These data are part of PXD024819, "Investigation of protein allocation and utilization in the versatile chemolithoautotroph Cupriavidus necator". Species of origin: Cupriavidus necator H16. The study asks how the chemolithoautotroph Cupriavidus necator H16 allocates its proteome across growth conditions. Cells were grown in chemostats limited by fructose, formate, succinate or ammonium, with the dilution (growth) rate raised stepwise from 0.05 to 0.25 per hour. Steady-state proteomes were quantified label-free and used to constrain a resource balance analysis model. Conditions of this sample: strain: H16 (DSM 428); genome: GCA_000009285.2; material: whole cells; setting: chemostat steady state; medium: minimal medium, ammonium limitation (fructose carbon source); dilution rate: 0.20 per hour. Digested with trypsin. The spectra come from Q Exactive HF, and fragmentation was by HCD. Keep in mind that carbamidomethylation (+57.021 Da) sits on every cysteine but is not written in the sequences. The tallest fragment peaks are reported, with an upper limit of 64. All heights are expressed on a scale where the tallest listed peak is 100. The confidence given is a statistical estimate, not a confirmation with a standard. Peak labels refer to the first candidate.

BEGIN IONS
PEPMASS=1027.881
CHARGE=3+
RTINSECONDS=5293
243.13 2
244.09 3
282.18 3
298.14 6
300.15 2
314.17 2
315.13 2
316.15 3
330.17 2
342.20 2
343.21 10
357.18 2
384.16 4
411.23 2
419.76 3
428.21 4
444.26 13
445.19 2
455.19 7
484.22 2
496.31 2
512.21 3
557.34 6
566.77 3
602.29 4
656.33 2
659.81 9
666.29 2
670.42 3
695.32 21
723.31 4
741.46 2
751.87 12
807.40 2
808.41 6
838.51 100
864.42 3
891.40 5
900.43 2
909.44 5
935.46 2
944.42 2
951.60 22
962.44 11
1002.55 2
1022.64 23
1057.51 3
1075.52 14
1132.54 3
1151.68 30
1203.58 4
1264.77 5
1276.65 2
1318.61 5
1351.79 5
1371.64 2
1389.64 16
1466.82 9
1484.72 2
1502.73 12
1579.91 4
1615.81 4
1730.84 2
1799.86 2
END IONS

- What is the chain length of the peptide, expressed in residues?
  Length: 32 residues.

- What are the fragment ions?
  - 243.13: LE internal
- 244.09: GAD internal
- 282.18: ALP internal
- 298.14: LDS-H2O internal
- 300.15: DAL internal
- 314.17: LEA internal
- 315.13: GADA internal
- 316.15: LDS internal
- 330.17: SLE internal
- 342.20: LLD internal
- 343.21: y3
- 357.18: LGAD internal
- 384.16: b3
- 411.23: EALP internal
- 419.76: y8^2
- 444.26: y4
- 445.19: DSLE internal
- 455.19: b4
- 484.22: a5
- 496.31: PALLT internal
- 512.21: b5
- 557.34: y5
- 666.29: b7
- 670.42: y6
- 723.31: b8
- 741.46: y7
- 838.51: y8
- 891.40: b10
- 944.42: b11-H2O
- 951.60: y9
- 962.44: b11
- 1022.64: y10
- 1057.51: b12-H2O
- 1075.52: b12
- 1132.54: b13
- 1151.68: y11
- 1203.58: b14
- 1264.77: y12
- 1318.61: b15
- 1351.79: y13
- 1371.64: b16-H2O
- 1389.64: b16
- 1466.82: y14
- 1484.72: b17-H2O
- 1502.73: b17
- 1579.91: y15
- 1615.81: b18
- 1730.84: b19
- 1799.86: b20-H2O

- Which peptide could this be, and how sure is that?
  YGYAGPGGPAALGADALLDSLEALPALLTPAR (high)

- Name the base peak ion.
  m/z 838.51 corresponds to y8, i.e. the last 8 residues (PALLTPAR), charge 1+.

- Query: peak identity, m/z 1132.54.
  Ion b13 is the peak at m/z 1132.54: the first 13 residues (YGYAGPGGPAALG), charge 1+.